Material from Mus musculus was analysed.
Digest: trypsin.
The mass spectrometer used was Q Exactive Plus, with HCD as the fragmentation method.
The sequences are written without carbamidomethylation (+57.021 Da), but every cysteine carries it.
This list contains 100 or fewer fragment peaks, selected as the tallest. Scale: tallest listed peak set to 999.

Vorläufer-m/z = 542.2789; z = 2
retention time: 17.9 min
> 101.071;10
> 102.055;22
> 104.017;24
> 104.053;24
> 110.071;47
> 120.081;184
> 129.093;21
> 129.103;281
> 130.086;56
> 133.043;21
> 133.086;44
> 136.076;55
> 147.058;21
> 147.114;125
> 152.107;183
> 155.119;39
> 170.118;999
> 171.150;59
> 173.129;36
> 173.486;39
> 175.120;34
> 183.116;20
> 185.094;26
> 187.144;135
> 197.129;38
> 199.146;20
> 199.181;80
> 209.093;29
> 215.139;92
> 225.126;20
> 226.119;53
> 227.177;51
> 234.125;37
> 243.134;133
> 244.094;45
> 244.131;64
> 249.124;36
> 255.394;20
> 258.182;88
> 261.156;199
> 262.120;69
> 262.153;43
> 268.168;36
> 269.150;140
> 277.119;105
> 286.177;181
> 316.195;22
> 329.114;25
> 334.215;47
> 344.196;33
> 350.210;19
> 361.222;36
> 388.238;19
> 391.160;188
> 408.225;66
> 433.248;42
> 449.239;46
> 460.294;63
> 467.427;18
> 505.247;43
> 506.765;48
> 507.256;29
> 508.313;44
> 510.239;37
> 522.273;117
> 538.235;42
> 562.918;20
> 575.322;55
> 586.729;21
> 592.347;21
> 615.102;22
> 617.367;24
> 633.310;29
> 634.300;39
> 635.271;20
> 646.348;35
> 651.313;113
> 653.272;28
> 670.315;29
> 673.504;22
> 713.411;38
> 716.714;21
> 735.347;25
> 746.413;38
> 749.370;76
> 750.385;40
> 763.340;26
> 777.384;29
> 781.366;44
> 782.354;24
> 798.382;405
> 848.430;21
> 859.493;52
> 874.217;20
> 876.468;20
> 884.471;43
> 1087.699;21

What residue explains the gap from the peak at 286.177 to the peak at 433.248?
A difference of 147.071 is observed; it matches phenylalanine (F), residue mass 147.068.

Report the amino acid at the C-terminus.
It is lysine (K).

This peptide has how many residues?
Residue count: 8.

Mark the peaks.
102.055 = imm E | 120.081 = imm F | 129.103 = y1-H2O | 130.086 = y1-NH3 | 147.114 = y1 | 244.131 = y2-NH3 | 258.182 = a2 | 261.156 = y2 | 268.168 = b2-H2O | 269.150 = b2-NH3 | 286.177 = b2 | 391.160 = internal FEN | 408.225 = y3 | 433.248 = b3 | 505.247 = y4-NH3 | 506.765 = y7 2+ | 522.273 = y4 | 538.235 = internal FENF | 633.310 = y5-H2O | 651.313 = y5 | 781.366 = y6-NH3 | 798.382 = y6

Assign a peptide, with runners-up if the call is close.
AK[+86.0368]FENFNK - good, 90%

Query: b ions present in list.
b2 and b3.